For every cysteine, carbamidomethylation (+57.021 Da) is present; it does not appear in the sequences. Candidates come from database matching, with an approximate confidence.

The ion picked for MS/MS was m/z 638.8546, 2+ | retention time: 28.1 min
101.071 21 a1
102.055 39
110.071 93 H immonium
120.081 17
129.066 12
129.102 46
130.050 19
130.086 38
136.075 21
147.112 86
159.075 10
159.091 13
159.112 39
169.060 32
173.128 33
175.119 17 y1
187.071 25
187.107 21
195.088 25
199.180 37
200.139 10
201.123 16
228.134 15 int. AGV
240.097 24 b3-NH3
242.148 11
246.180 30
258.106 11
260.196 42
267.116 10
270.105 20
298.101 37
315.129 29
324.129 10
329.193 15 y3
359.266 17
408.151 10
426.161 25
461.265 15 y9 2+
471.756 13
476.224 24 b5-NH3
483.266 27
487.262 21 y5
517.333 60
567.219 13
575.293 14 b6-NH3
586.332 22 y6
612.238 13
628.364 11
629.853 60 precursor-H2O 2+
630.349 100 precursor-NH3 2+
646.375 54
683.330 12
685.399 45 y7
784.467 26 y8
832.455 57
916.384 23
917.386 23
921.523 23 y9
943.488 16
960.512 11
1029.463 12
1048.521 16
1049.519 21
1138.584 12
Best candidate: QAGVHVVVGTPGR
Reliability: fairly high, 90%
Next best: -
Mods: none | Monoisotopic mass: 1275.7048 Da | Explained intensity: 31% | Backbone bonds with an ion: 7 of 12 | Measured neutral mass: 1275.695 Da | Peptide ends: one end was not made by the enzyme

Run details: Organism of origin: Arabidopsis thaliana. The sample: material: anthers; time: flower stage 12-15; genotype: QQS overexpression (35S:QQS-Flag); extract: anti-FLAG immunoprecipitation. The peptides come from proteins digested with trypsin. Fragment spectra were generated by HCD and measured on LTQ.